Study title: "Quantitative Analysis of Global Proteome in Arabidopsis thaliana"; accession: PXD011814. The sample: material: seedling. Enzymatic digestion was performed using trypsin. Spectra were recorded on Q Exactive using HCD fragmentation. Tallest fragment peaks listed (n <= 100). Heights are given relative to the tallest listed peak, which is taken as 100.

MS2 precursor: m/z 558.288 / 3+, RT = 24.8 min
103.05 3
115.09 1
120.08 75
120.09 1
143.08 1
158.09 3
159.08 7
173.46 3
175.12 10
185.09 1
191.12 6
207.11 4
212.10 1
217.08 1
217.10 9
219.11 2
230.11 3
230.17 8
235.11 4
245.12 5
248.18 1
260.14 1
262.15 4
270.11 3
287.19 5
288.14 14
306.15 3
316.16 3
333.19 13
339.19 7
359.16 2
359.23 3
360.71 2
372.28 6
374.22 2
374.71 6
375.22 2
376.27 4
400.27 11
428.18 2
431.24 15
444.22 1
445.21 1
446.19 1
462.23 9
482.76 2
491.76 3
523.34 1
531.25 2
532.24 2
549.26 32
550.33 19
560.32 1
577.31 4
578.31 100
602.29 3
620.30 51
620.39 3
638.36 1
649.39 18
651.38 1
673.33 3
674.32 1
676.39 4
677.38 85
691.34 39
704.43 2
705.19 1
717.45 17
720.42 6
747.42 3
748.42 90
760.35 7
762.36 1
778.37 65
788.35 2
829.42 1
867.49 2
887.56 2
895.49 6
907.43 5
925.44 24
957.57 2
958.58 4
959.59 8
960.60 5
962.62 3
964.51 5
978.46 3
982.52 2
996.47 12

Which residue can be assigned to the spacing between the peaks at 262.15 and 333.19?
A gap of 71.04 fits alanine (A), residue mass 71.04.

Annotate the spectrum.
175.12 y1+ +R | 262.15 y2+ +S | 333.19 y3+ +A | 462.23 y4+ +E | 549.26 y5+ +S | 620.30 y6+ +A | 691.34 y7+ +A | 778.37 y8+ +S | 925.44 y9+ +F | 996.47 y10+ +A | 287.19 b1+ +[+229.1629]-G | 374.22 b2+ +S | 431.24 b3+ +G | 578.31 b4+ +F | 677.38 b5+ +V | 748.42 b6+ +A | 895.49 b7+ +F | 982.52 b8+ +S | 158.09 y1-NH3+ | 245.12 y2-NH3+ | 316.16 y3-NH3+ | 444.22 y4-H2O+ | 445.21 y4-NH3+ | 531.25 y5-H2O+ | 532.24 y5-NH3+ | 602.29 y6-H2O+ | 673.33 y7-H2O+ | 760.35 y8-H2O+ | 907.43 y9-H2O+ | 978.46 y10-H2O+ | 964.51 b8-H2O+ | 649.39 a5+ | 720.42 a6+ | 867.49 a7+ | 115.09 internal AA-CO | 143.08 internal AA | 159.08 internal SA | 191.12 internal AF-CO | 207.11 internal FS-CO | 212.10 internal SAA-H2O | 217.10 internal FS-H2O | 219.11 internal AF | 230.11 internal SAA | 235.11 internal FS | 288.14 internal AFS-H2O | 306.15 internal AFS | 120.08 imm. F | 230.17 tag ion

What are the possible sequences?
#1 [+229.1629]-GSGFVAFSAASEASR (0.99)

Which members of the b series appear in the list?
b1, b2, b3, b4, b5, b6, b7 and b8.